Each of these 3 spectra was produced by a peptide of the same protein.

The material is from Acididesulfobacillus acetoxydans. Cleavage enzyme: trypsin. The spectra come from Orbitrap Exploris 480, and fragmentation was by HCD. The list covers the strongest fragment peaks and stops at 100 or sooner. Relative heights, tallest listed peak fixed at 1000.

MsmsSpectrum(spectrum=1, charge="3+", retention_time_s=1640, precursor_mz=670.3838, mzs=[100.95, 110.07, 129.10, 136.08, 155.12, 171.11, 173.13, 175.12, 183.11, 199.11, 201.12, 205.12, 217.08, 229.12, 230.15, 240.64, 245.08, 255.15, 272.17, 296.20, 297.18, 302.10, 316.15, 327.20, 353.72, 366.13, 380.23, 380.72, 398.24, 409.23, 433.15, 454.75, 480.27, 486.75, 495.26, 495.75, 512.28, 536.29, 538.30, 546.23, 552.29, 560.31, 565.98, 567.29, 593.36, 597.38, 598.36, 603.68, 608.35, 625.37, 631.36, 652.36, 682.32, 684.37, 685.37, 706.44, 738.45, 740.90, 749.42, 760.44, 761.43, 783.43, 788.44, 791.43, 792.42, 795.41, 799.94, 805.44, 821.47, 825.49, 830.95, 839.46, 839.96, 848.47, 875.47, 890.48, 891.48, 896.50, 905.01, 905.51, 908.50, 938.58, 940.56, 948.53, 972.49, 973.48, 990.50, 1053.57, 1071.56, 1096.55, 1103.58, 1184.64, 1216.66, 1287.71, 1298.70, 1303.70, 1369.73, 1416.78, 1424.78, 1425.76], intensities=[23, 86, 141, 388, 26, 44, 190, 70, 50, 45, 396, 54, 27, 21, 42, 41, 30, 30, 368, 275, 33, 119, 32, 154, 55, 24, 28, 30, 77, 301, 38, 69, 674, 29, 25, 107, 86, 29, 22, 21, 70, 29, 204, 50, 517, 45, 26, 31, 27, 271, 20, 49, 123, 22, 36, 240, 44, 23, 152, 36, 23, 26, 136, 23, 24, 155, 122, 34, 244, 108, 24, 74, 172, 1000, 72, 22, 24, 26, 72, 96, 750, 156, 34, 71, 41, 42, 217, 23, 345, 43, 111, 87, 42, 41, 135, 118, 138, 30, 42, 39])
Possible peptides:
1. LSIPTKANLYSDLIAHPR (very high, 99%)
Explained peaks: 110.07 -> immonium H, 136.08 -> immonium Y, 171.11 -> internal PT-CO, 173.13 -> a2, 175.12 -> y1, 183.11 -> b2-H2O, 199.11 -> internal PT, 201.12 -> b2, 205.12 -> y3++, 229.12 -> internal DL, 230.15 -> internal TK, 240.64 -> y4++, 255.15 -> y2-NH3, 272.17 -> y2, 296.20 -> b3-H2O, 297.18 -> y5++, 316.15 -> internal SDL, 327.20 -> internal PTK, 353.72 -> y6++, 366.13 -> internal YSD, 398.24 -> internal PTKA, 409.23 -> y3, 454.75 -> y8++, 480.27 -> y4, 512.28 -> internal PTKAN, 536.29 -> y9++, 565.98 -> y15+++, 593.36 -> y5, 603.68 -> y16+++, 625.37 -> internal PTKANL, 652.36 -> b12++, 685.37 -> y12++, 706.44 -> y6, 740.90 -> y13-NH3++, 749.42 -> y13++, 791.43 -> y14-NH3++, 799.94 -> y14++, 821.47 -> y7, 825.49 -> b8, 839.46 -> y15-H2O++, 839.96 -> y15-NH3++, 848.47 -> y15++, 891.48 -> y8-NH3, 896.50 -> y16-NH3++, 905.01 -> y16++, 905.51 -> y16++ 13C, 908.50 -> y8, 938.58 -> b9, 948.53 -> y17++, 1071.56 -> y9, 1184.64 -> y10, 1298.70 -> y11, 1303.70 -> b12, 1369.73 -> y12, 1416.78 -> b13
Likely co-fragmented peptide: DEGMLIDATYGR [z=2] - 245.08 -> b2, 302.10 -> b3, 546.23 -> b5, 567.29 -> y5, 682.32 -> y6, 795.41 -> y7, 1096.55 -> y10

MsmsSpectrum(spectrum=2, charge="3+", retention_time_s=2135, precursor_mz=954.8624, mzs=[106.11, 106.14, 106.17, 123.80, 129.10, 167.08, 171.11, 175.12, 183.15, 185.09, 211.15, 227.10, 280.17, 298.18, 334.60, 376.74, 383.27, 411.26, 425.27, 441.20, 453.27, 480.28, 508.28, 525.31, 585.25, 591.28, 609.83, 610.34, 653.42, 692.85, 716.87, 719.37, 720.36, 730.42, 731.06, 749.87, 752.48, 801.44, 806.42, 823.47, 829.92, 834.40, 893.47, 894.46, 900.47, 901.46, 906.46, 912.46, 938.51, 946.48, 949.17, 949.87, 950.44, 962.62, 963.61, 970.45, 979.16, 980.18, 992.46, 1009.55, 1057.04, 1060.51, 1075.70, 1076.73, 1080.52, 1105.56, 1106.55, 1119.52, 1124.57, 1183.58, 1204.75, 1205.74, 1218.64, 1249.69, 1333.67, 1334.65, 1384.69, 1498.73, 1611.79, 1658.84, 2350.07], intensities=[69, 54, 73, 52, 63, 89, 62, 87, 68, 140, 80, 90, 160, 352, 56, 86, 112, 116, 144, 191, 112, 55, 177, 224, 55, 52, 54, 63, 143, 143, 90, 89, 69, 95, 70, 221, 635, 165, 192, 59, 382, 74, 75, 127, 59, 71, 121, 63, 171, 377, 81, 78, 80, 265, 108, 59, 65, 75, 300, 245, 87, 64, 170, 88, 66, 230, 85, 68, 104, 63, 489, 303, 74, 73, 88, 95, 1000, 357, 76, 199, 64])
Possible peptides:
1. RIAAAGLVPIIEPEVDILSADKAESER (very high, 99%)
Explained peaks: 175.12 -> y1, 376.74 -> b8++, 425.27 -> b9++, 441.20 -> internal PEVD, 453.27 -> internal PIIE, 591.28 -> y5, 609.83 -> y11++, 653.42 -> b7, 716.87 -> y13++, 719.37 -> y6, 752.48 -> b8, 829.92 -> y15++, 834.40 -> y7, 962.62 -> b10, 992.46 -> y9, 1075.70 -> b11, 1105.56 -> y10, 1204.75 -> b12, 1218.64 -> y11, 1333.67 -> y12, 1658.84 -> y15

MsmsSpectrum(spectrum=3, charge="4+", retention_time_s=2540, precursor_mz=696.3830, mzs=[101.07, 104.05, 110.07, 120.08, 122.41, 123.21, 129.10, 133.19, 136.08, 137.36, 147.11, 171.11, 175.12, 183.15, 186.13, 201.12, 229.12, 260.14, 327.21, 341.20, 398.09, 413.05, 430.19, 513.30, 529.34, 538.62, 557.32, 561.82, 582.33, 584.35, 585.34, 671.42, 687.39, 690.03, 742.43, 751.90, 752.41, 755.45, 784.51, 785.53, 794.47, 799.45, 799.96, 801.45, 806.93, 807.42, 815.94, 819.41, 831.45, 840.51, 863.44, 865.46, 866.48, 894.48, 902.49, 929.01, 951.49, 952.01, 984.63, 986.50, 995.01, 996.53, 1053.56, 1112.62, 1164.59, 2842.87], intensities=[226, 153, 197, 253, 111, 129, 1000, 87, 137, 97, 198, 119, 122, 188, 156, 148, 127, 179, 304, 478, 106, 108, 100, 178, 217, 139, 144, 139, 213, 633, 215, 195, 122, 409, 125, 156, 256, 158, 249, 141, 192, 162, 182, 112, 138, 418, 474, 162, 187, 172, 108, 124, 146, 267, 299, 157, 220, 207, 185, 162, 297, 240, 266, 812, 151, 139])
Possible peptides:
1. VDKGLAPLSDGVQMMKPIADLDDLLK (high, 90%)
Explained peaks: 101.07 -> immonium Q, 104.05 -> immonium M, 129.10 -> y1-H2O, 147.11 -> y1, 341.20 -> b7++, 513.30 -> b5, 584.35 -> b6, 751.90 -> y13++, 752.41 -> y13++ 13C, 794.47 -> b8, 806.93 -> y14-H2O++, 807.42 -> y14-NH3++, 815.94 -> y14++, 831.45 -> y7, 865.46 -> y15++, 902.49 -> y8, 951.49 -> y17++, 986.50 -> y18-NH3++, 995.01 -> y18++, 996.53 -> b10, 1053.56 -> b11, 1112.62 -> y10

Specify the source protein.
fructose-bisphosphate aldolase (DEACI_0562, A0A8S0WYF7).

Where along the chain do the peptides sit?
VDKGLAPLSDGVQMMKPIADLDDLLK (114-139), RIAAAGLVPIIEPEVDILSADKAESER (176-202), LSIPTKANLYSDLIAHPR (225-242).

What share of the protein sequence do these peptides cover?
The peptides cover 71 of the 306 residues, i.e. 23%.